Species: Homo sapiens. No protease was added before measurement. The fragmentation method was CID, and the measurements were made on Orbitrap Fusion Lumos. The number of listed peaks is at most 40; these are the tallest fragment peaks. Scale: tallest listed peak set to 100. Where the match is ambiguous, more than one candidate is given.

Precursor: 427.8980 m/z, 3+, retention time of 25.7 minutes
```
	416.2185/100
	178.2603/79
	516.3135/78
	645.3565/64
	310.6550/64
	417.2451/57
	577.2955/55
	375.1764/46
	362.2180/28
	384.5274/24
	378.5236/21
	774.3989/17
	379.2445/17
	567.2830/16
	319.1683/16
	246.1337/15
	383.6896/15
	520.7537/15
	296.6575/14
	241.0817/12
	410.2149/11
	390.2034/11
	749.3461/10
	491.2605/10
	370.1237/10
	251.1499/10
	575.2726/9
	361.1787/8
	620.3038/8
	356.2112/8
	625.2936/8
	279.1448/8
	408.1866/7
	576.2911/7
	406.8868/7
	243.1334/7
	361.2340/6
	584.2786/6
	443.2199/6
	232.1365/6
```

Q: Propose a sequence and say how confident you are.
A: KIHEEEVREL
How sure: 99%

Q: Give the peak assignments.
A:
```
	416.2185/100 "?"
	178.2603/79 "?"
	516.3135/78 "y4"
	645.3565/64 "y5"
	310.6550/64 "b5-NH3++"
	417.2451/57 "y3"
	577.2955/55 "y9++"
	375.1764/46 "b6-NH3++"
	362.2180/28 "b3-NH3"
	384.5274/24 "?"
	378.5236/21 "?"
	774.3989/17 "y6"
	379.2445/17 "b3"
	567.2830/16 "b9-NH3++"
	319.1683/16 "b5++"
	246.1337/15 "b4-NH3++"
	383.6896/15 "b6++"
	520.7537/15 "y8++"
	296.6575/14 "?"
	241.0817/12 "?"
	410.2149/11 "?"
	390.2034/11 "?"
	749.3461/10 "b6-NH3"
	491.2605/10 "b4-NH3"
	370.1237/10 "?"
	251.1499/10 "internal IH"
	575.2726/9 "?"
	361.1787/8 "?"
	620.3038/8 "b5-NH3"
	356.2112/8 "?"
	625.2936/8 "?"
	279.1448/8 "?"
	408.1866/7 "?"
	576.2911/7 "?"
	406.8868/7 "?"
	243.1334/7 "y2-H2O"
	361.2340/6 "b3-H2O"
	584.2786/6 "?"
	443.2199/6 "y7-H2O++"
	232.1365/6 "?"
```

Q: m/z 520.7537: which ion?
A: m/z 520.7537 = y8++; the last 8 residues (HEEEVREL), charge 2+.